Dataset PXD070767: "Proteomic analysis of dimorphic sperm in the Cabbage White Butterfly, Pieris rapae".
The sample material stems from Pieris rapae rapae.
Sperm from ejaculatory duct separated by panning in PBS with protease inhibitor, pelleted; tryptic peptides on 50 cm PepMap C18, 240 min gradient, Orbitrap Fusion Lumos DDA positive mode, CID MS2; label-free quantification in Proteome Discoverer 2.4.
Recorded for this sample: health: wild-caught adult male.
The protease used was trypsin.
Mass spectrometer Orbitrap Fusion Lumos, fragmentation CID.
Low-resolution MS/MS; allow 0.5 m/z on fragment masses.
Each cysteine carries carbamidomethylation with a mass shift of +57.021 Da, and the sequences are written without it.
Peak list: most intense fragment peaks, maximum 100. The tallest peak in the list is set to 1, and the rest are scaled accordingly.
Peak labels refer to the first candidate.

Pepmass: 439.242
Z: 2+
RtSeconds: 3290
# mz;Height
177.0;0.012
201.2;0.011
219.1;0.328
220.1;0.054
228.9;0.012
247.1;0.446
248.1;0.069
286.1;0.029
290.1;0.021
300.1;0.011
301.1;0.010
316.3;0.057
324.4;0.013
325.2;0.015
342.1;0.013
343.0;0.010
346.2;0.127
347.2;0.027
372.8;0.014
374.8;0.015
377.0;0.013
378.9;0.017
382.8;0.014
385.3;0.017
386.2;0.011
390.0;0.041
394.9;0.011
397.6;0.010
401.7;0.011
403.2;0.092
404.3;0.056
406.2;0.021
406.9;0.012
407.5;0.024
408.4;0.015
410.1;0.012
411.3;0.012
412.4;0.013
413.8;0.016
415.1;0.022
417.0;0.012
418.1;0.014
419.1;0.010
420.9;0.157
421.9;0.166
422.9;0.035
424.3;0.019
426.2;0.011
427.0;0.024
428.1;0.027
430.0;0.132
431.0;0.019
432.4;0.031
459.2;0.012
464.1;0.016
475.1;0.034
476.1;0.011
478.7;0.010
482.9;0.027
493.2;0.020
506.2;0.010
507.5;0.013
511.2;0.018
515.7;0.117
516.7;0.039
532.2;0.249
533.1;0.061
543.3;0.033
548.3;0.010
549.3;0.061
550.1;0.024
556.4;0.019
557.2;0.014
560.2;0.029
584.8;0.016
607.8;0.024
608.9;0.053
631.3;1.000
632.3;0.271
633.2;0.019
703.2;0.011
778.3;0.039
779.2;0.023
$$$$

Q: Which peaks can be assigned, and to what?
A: y2 +DR at 290.1, y3 +I at 403.2, y4 +E at 532.2, y5 +V at 631.3, y5++ at 316.3, y6 +F at 778.3, b2 +VF at 247.1, b3 +V at 346.2, b4 +E at 475.1, a2 at 219.1, precursor-H2O++ at 430.0, b4 iso1 at 476.1, y4 iso1 at 533.1, y5 iso1 at 632.3, y6 iso1 at 779.2

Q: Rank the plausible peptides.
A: VFVEIDR
How sure: almost certain, 99%
Other candidates: none in contention